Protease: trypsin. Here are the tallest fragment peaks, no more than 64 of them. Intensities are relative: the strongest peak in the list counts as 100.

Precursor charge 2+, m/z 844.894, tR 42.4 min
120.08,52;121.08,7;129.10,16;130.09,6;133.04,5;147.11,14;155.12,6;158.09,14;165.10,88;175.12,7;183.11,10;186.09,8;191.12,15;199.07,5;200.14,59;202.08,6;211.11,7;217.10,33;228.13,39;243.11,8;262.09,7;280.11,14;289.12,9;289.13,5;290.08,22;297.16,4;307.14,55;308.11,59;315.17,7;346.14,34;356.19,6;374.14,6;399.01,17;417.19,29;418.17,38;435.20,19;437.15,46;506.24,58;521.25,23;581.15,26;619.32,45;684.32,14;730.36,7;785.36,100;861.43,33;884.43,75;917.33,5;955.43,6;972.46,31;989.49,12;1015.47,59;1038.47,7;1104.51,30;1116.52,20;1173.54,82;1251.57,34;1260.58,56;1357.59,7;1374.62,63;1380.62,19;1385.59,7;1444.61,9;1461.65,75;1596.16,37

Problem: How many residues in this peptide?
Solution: Length: 16 residues.

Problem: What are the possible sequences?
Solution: NLSNSGTMVTYGGMTR
Match confidence: confident, 99%
Could also be: none close

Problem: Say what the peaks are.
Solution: 785.36 is y7, 1173.54 is y11, 884.43 is y8, 1461.65 is y14, 1374.62 is y13, 1015.47 is y9, 200.14 is a2, 1260.58 is y12, 228.13 is b2, 521.25 is y5, 1116.52 is y10, 684.32 is y6, 158.09 is y1-NH3, 1444.61 is y14-NH3, 289.12 is int SNS, 211.11 is b2-NH3, 315.17 is b3, 175.12 is y1, 1357.59 is y13-NH3, 202.08 is int SN, 297.16 is b3-H2O